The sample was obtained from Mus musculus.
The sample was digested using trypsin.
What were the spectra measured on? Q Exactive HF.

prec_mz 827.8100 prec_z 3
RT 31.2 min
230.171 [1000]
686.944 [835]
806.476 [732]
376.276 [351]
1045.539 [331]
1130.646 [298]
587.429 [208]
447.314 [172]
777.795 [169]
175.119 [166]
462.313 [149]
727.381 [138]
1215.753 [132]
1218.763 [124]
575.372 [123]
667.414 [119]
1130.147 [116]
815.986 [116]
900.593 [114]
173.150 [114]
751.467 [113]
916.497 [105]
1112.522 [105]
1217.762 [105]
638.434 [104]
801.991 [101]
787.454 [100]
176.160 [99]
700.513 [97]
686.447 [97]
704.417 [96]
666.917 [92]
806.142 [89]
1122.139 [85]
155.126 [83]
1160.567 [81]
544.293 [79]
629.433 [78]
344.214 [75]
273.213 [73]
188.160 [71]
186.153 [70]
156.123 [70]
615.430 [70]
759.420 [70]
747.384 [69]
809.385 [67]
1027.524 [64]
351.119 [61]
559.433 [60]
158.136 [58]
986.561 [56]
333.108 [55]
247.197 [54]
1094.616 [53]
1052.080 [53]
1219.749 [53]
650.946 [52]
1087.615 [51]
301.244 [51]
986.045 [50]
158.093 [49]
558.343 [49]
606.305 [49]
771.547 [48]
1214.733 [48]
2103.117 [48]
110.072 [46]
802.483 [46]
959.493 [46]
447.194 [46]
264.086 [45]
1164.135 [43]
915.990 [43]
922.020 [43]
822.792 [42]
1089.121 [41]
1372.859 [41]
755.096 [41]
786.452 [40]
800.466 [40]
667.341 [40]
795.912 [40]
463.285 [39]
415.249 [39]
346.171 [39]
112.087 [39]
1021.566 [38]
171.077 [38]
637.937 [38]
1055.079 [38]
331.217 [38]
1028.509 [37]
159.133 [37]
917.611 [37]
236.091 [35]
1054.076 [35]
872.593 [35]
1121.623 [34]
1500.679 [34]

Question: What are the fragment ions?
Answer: 376.276 [y1], 447.314 [y2], 575.372 [y3], 704.417 [y4], 587.429 [b1], 700.513 [b2], 771.547 [b3], 900.593 [b4], 629.433 [b5^2+], 686.944 [b6^2+], 751.467 [b7^2+], 815.986 [b8^2+], 558.343 [y3-17], 787.454 [y5-64], 916.497 [y6-64], 1045.539 [y7-64], 1160.567 [y8-64], 559.433 [a1], 872.593 [a4], 806.476 [p-64^3+], 230.171 [cleaved tag]

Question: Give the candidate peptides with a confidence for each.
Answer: (+229.16)-K(+229.16)LAEK(+229.16)DEEM(+15.99)EQAK(+229.16)
Reliability: 99%
Other candidates: -

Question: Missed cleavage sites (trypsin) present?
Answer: 2, after K1 and K5.

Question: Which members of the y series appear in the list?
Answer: y1, y2, y3 and y4.